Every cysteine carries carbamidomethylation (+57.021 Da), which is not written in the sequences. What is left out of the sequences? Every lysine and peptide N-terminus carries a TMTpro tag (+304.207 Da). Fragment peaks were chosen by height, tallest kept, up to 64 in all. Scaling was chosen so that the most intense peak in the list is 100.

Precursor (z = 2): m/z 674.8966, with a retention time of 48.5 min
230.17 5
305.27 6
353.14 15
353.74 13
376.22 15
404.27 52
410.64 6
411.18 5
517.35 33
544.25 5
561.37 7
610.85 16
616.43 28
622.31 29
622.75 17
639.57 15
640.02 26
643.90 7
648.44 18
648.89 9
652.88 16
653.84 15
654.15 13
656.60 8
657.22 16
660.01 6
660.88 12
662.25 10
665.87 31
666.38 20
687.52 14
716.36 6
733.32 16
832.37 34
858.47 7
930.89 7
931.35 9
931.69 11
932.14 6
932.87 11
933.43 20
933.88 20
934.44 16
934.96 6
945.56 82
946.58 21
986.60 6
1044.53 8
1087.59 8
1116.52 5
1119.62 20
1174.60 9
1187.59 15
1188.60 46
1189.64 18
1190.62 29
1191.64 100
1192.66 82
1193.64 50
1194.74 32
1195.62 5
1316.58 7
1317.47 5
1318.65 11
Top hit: VIVAGNQTSR
Probability: 0.99
PTMs: only the fixed ones
Calculated monoisotopic mass: 1347.7795 Da
Intensity explained: 31%
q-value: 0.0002
From protein: HAD-superfamily hydrolase, subfamily IA, variant 1 (KY5_0944c, A0A291Q2X5)
Location: 100-109
Species: Streptomyces formicae
Measured neutral mass: 1347.779 Da
Residues whose order the peaks leave open: G5-N6
What each peak is: 376.22 = a1, 404.27 = b1, 517.35 = b2, 616.43 = b3, 662.25 = y6, 665.87 = prec-18(2+), 687.52 = b4, 716.36 = y7-17, 733.32 = y7, 832.37 = y8, 858.47 = b6, 945.56 = y9, 946.58 = y9 iso1, 986.60 = b7, 1087.59 = b8, 1174.60 = b9

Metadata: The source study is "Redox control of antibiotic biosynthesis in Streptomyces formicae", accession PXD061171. The sample under study is from Streptomyces formicae. Recorded for this sample: material: whole-cell biomass; medium: SFM agar; time: 5 days growth. Enzyme used for proteolysis: trypsin. Run on Orbitrap Eclipse, fragmented with CID. Expect fragment mass errors of up to 0.5 m/z.